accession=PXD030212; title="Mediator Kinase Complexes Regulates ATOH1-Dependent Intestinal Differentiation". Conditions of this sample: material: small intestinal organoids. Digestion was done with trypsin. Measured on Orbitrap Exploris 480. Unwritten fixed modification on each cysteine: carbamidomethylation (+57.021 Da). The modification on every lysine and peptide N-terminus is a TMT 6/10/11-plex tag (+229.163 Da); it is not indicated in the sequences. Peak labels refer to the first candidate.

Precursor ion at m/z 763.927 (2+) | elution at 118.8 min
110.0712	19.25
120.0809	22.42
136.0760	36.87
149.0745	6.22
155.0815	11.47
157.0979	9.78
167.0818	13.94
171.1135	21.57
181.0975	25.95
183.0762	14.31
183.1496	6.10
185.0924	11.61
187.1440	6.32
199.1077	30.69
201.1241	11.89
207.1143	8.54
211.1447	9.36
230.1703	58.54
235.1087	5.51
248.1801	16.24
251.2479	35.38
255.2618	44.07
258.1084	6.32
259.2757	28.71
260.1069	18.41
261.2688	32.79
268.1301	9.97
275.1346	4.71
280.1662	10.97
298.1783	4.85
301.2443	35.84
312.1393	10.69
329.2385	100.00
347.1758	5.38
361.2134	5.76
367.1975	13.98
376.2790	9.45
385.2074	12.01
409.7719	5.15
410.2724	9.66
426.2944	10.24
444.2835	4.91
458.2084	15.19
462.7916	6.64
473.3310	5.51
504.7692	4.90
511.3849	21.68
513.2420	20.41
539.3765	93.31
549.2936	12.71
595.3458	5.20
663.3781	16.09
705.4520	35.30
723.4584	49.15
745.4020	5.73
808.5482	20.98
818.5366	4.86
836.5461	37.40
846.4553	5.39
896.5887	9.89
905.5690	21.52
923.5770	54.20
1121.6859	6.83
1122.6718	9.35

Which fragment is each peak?
329.2385: b1 | 539.3765: b3 | 230.1703: intact tag | 923.5770: b7 | 723.4584: b5 | 836.5461: b6 | 301.2443: a1 | 705.4520: b5-H2O | 511.3849: a3 | 905.5690: b7-H2O | 808.5482: a6 | 458.2084: int. PTMQ | 385.2074: int. PSLS | 280.1662: int. LPS-H2O | 426.2944: b2 | 1121.6859: b9 | 258.1084: y3-NH3 | 595.3458: int. PLPSLS | 818.5366: b6-H2O | 298.1783: int. LPS | 275.1346: y3

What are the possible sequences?
VPLPSLSPTMQAG
Match confidence: 0.99

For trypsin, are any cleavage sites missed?
Missed sites: 0.